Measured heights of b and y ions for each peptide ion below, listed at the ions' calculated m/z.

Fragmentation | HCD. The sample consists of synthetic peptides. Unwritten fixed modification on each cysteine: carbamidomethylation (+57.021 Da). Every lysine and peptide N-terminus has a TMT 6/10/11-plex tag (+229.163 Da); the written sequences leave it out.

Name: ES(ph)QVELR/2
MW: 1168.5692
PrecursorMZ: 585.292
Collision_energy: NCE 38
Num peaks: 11
175.12 589 y1
288.20 999 y2
359.21 190 b1
417.25 110 y3
516.31 50 y4
526.21 40 b2
644.37 120 y5
654.27 20 b3
753.34 80 b4
882.38 120 b5
995.46 10 b6

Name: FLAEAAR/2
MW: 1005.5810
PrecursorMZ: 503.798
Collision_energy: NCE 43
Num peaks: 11
175.12 999 y1
246.16 90 y2
317.19 450 y3
377.24 509 b1
446.24 60 y4
490.32 430 b2
517.27 120 y5
561.36 450 b3
630.36 170 y6
690.40 569 b4
761.44 160 b5

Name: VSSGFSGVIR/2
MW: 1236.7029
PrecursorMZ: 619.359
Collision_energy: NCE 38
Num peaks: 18
175.12 999 y1
288.20 90 y2
329.24 290 b1
387.27 20 y3
416.27 110 b2
444.29 40 y4
503.30 50 b3
531.32 40 y5
560.32 160 b4
678.39 20 y6
707.39 110 b5
735.41 70 y7
794.42 90 b6
822.45 90 y8
851.45 490 b7
909.48 370 y9
950.51 390 b8
1063.60 140 b9

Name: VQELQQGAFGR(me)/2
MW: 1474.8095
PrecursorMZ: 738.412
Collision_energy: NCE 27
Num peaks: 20
189.13 370 y1
246.16 100 y2
329.24 999 b1
393.22 80 y3
457.30 300 b2
464.26 50 y4
521.28 160 y5
586.34 430 b3
649.34 130 y6
699.42 250 b4
777.40 150 y7
827.48 170 b5
890.48 220 y8
955.54 110 b6
1012.56 50 b7
1019.53 120 y9
1083.60 130 b8
1147.59 390 y10
1230.67 80 b9
1287.69 120 b10

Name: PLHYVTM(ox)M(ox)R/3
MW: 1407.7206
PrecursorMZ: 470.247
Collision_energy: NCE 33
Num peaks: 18
175.12 90 y1
285.62 10 y4++
289.19 939 b3++
322.15 20 y2
327.22 10 b1
370.72 470 b4++
416.69 20 y6++
420.25 110 b5++
440.31 999 b2
469.19 20 y3
470.78 130 b6++
485.22 20 y7++
544.29 10 b7++
570.24 240 y4
577.37 689 b3
669.31 150 y5
740.43 50 b4
832.37 80 y6